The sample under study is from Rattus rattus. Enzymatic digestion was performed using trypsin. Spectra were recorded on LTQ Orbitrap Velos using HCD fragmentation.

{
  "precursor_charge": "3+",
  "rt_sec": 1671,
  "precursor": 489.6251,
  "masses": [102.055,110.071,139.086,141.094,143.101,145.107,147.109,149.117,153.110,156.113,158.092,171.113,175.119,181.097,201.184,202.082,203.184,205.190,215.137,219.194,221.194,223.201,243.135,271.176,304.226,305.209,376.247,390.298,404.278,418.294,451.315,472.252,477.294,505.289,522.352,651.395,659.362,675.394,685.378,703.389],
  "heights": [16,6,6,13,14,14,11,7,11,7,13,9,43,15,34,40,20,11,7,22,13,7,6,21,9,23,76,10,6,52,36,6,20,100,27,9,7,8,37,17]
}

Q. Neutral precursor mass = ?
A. With 1.00728 as the proton mass, (m/z − 1.00728) × 3 = 1465.853 Da.

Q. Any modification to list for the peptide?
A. Yes, report an iTRAQ 8-plex tag on the N-terminus and an iTRAQ 8-plex tag on K8.

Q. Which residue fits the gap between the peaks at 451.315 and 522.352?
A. Spacing 71.037 -> alanine (A), residue mass 71.037.

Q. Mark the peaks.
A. 451.315 [y_1 +K[+304.2054]]; 522.352 [y_2 +A]; 651.395 [y_3 +E]; 376.247 [b_1 +[+304.2054]-A]; 505.289 [b_2 +E]; 703.389 [b_4 +PT]; 685.378 [b_4-H2O]; 477.294 [a_2]; 675.394 [a_4]; 102.055 [E immonium]; 305.209 [tag ion]

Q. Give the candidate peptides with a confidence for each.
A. [+304.2054]-AEPTLEAK[+304.2054]
Estimated confidence: 0.99
Runners-up: nothing close